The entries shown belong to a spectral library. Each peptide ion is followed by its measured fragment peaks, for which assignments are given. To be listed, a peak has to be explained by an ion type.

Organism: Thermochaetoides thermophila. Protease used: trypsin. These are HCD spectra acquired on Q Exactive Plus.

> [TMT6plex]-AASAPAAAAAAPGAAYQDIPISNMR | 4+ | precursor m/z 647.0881
136.075 / 14 imm(Y), 155.081 / 5 int. PG, 169.096 / 3 int. AP, 175.118 / 5 y_1, 214.117 / 4 int. AAA, 226.118 / 14 int. APG,
230.170 / 13 intact tag, 240.133 / 3 int. APA, 244.091 / 4 int. QD, 297.155 / 16 int. AAPG, 359.188 / 9 y_6^2+, 407.155 / 3 int. YQD,
460.218 / 6 int. PGAAY, 507.233 / 13 y_4, 512.302 / 5 b_4-18, 530.312 / 26 b_4, 588.279 / 5 int. PGAAYQ, 620.316 / 8 y_5,
698.402 / 26 b_6, 700.342 / 4 y_6-17, 717.370 / 100 y_6, 766.878 / 8 y_14^2+, 769.439 / 17 b_7, 830.453 / 14 y_7,
840.476 / 8 b_8, 911.517 / 5 b_9, 945.479 / 16 y_8, 982.548 / 9 b_10, 1053.586 / 21 b_11, 1073.539 / 11 y_9,
1236.604 / 8 y_10, 1307.645 / 5 y_11, 1435.691 / 4 y_13
Chance of being right: 0.99

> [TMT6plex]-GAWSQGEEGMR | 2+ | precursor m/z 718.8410
104.053 / 12 imm(M), 112.087 / 11 imm(R-17), 158.092 / 30 y_1-17, 175.118 / 98 y_1, 230.170 / 89 intact tag, 259.196 / 11 a_1,
287.191 / 35 b_1, 289.131 / 18 y_2-17, 330.233 / 27 a_2, 346.153 / 25 y_3-17, 358.228 / 64 b_2, 363.180 / 88 y_3,
475.195 / 15 y_4-17, 492.222 / 70 y_4, 516.311 / 23 a_3, 544.307 / 49 b_3, 631.340 / 39 b_4, 678.285 / 25 y_6,
709.837 / 75 p-18^2+, 731.401 / 18 a_5, 759.397 / 47 b_5, 806.348 / 18 y_7, 816.421 / 38 b_6, 893.377 / 63 y_8,
917.465 / 28 a_7, 945.461 / 100 b_7, 1046.509 / 20 a_8, 1074.503 / 86 b_8, 1079.455 / 56 y_9, 1131.524 / 61 b_9,
1150.491 / 34 y_10, 1234.569 / 14 a_10, 1262.560 / 32 b_10, 1263.557 / 32 b_10 M+1
Chance of being right: 0.99

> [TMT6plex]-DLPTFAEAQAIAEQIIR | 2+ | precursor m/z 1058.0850
120.080 / 15 imm(F), 175.118 / 34 y_1, 230.169 / 59 intact tag, 345.196 / 100 b_1, 430.285 / 43 a_2, 458.280 / 66 b_2,
529.346 / 20 y_4, 656.380 / 14 b_4, 729.422 / 24 y_6, 803.436 / 15 b_5, 842.508 / 19 y_7, 874.488 / 23 b_6,
913.546 / 15 y_8, 1041.604 / 21 y_9, 1049.077 / 25 p-18^2+, 1049.578 / 40 p-17^2+, 1202.624 / 17 b_9, 1273.666 / 24 b_10,
1312.701 / 19 y_12, 1313.713 / 29 y_12 M+1, 1386.742 / 28 b_11, 1459.805 / 22 y_13, 1657.883 / 77 y_15
Chance of being right: 0.99